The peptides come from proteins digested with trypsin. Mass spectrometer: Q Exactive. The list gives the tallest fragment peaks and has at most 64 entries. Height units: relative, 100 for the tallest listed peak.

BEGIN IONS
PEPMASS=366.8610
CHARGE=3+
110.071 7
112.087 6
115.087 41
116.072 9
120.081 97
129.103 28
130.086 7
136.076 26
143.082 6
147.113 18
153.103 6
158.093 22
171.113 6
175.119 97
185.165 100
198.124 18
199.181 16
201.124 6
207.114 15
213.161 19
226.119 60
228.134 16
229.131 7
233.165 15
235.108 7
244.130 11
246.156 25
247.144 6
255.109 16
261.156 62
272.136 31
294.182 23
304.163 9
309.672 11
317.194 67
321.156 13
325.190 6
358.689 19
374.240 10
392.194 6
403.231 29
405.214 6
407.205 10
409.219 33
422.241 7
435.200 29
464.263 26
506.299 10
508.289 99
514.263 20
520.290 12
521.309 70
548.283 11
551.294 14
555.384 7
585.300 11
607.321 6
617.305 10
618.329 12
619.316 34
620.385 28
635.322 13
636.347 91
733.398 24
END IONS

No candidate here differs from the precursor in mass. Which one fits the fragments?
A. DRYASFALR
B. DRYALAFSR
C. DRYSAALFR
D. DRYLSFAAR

It is D, DRYLSFAAR.

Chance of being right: 99%
Fragment assignments:
m/z 175.12: y1
m/z 246.16: y2
m/z 317.19: y3
m/z 464.26: y4
m/z 551.29: y5
m/z 272.14: b2
m/z 435.20: b3
m/z 548.28: b4
m/z 635.32: b5
m/z 158.09: y1-NH3
m/z 229.13: y2-NH3
m/z 255.11: b2-NH3
m/z 617.31: b5-H2O
m/z 407.21: a3
m/z 520.29: a4
m/z 607.32: a5
m/z 112.09: imm R-NH3
m/z 120.08: imm F
m/z 136.08: imm Y